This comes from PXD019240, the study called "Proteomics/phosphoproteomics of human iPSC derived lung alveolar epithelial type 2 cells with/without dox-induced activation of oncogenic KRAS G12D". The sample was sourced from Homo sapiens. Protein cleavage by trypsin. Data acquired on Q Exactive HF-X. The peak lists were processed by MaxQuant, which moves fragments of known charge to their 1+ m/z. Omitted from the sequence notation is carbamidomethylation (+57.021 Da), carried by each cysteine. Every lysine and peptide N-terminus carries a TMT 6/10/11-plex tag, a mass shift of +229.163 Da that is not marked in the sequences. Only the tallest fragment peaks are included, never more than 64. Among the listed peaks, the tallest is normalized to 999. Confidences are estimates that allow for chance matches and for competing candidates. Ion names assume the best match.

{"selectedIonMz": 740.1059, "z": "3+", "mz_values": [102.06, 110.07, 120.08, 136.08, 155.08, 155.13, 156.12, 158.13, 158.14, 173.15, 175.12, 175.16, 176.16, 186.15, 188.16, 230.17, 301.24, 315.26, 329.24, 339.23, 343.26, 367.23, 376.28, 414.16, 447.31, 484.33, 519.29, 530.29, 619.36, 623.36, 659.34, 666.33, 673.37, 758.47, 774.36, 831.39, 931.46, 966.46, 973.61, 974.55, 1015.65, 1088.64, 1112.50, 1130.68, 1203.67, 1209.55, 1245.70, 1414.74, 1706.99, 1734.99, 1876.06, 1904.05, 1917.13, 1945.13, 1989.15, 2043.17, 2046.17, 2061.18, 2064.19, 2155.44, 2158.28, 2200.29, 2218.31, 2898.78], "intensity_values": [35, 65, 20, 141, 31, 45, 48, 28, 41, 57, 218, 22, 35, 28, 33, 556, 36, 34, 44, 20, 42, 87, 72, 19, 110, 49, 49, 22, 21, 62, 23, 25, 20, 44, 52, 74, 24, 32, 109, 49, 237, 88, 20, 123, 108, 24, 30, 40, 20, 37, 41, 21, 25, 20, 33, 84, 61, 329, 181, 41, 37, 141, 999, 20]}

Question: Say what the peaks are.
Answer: 175.12 is y1 | 230.17 is whole tag | 315.26 is a1 | 343.26 is b1 | 484.33 is y4 | 623.36 is y9++ | 973.61 is b5 | 1015.65 is y7 | 1088.64 is b6 | 1130.68 is y8 | 1203.67 is b7 | 1245.70 is y9 | 1706.99 is a10 | 1734.99 is b10 | 1876.06 is y13 | 1917.13 is a12 | 1945.13 is b12 | 2218.31 is prec

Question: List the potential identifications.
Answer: LTKGDDDSSKPIVR, probability 0.99

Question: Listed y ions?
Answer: y1, y4, y7, y8, y9 and y13.

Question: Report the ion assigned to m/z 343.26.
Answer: Ion: b1. m/z: 343.26. Corresponds to the first residue (L), charge 1+.